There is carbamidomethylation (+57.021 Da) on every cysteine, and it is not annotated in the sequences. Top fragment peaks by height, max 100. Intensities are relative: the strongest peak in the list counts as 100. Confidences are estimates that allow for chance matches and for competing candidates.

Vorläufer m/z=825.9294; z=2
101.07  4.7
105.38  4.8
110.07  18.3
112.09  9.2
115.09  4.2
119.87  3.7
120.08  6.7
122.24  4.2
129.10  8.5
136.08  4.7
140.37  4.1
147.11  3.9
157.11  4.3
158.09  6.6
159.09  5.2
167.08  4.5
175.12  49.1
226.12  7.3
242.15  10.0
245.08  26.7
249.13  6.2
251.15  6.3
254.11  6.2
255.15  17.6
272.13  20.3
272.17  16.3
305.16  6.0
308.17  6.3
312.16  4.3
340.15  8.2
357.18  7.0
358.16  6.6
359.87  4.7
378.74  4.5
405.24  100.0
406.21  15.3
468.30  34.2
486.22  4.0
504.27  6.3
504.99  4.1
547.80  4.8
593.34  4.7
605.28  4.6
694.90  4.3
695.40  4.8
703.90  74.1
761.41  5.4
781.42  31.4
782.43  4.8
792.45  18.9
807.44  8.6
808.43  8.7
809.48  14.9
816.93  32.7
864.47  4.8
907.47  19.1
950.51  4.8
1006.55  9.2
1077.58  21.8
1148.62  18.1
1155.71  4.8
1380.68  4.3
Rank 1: EDLQAAVDNARPVPR (99%)
Molecular formula: C69H115N23O24
Share of listed intensity explained: 68%
Cleavages seen: 9 of 14
Taxon: Neurospora crassa
Measured neutral mass: 1649.844 Da
Stretches of unproven order: A6-D8, N9-R11, P12-V13
Identified fragments: 101.07: Imm-Q, 112.09: Imm-R-NH3, 157.11: y1-H2O, 158.09: y1-NH3, 175.12: y1, 242.15: int(LQ), 245.08: b2, 255.15: y2-NH3, 272.17: y2, 340.15: b3-H2O, 357.18: int(DLQ), 358.16: b3, 405.24: y7^2, 468.30: y4, 486.22: b4, 547.80: y10^2, 694.90: y13-H2O^2, 695.40: y13-H2O^2 13C, 703.90: y13^2, 761.41: y14^2, 792.45: y7-NH3, 809.48: y7, 816.93: p-H2O^2, 907.47: y8-NH3, 1006.55: y9-NH3, 1077.58: y10-NH3, 1148.62: y11-NH3

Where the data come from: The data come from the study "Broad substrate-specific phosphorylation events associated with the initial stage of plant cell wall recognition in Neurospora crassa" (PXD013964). The sample is from Neurospora crassa. The sample: strain: FGSC 2489; genotype: wild type; medium: Vogel's salts, pre-grown on 2% sucrose; treatment: D-galacturonic acid + L-rhamnose; dose: 1 mM each; time: 2 minute. Protein cleavage by trypsin. Note that the instrument was Q Exactive.